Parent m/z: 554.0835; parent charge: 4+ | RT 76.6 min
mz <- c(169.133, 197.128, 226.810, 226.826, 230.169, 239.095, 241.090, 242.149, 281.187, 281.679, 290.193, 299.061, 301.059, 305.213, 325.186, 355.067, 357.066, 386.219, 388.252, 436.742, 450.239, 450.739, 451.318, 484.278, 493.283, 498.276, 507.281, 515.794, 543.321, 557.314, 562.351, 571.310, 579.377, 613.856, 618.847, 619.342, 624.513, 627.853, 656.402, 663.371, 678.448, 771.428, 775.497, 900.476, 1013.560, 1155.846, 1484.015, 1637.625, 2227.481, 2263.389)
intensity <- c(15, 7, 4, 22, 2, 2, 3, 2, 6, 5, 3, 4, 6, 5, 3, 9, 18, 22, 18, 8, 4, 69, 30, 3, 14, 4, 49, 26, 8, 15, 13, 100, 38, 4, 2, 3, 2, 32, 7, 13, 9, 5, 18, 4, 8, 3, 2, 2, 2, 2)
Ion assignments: 451.318 is y(1) +K(+304.21), 579.377 is y(2) +Q, 290.193 is y(2)^2, 678.448 is y(3) +V, 775.497 is y(4) +P, 388.252 is y(4)^2, 543.321 is b(2) +(+304.21)-TH, 656.402 is b(3) +I, 771.428 is b(4) +D, 386.219 is b(4)^2, 900.476 is b(5) +E, 450.739 is b(5)^2, 1013.560 is b(6) +L, 507.281 is b(6)^2, 571.310 is b(7)^2 +Q, 627.853 is b(8)^2 +L, 663.371 is b(9)^2 +A, 562.351 is y(2)-NH3, 281.679 is y(2)-NH3^2, 498.276 is b(6)-H2O^2, 618.847 is b(8)-H2O^2, 619.342 is b(8)-NH3^2, 169.133 is int. PV-CO, 197.128 is int. PV, 242.149 is int. LQ, 325.186 is int. PVQ, 484.278 is int. ELQL, 305.213 is tag ion
Likeliest peptide: (+304.21)-THIDELQLALPVQK(+304.21) (very high)
Modifications: a TMTpro tag on the N-terminus and a TMTpro tag on K14
Backbone bonds with an ion: 12 of 13
Source protein: AsmA-like C-terminal domain-containing protein (Bd2199, Q6ML23)
Residues: 469-482
Taxon: Bdellovibrio bacteriovorus
Measured neutral mass: 2212.305 Da
Order taken from the database: T1-H2

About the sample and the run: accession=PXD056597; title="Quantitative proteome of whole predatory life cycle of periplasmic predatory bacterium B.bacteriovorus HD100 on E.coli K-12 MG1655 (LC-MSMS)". The specimen is from Bdellovibrio bacteriovorus HD100. Sample details: strain: HD100 and K-12 MG1655; material: cell pellet; genotype: wild type; medium: Ca/HEPES buffer. Digested with trypsin. The spectra were recorded on Orbitrap Fusion Lumos.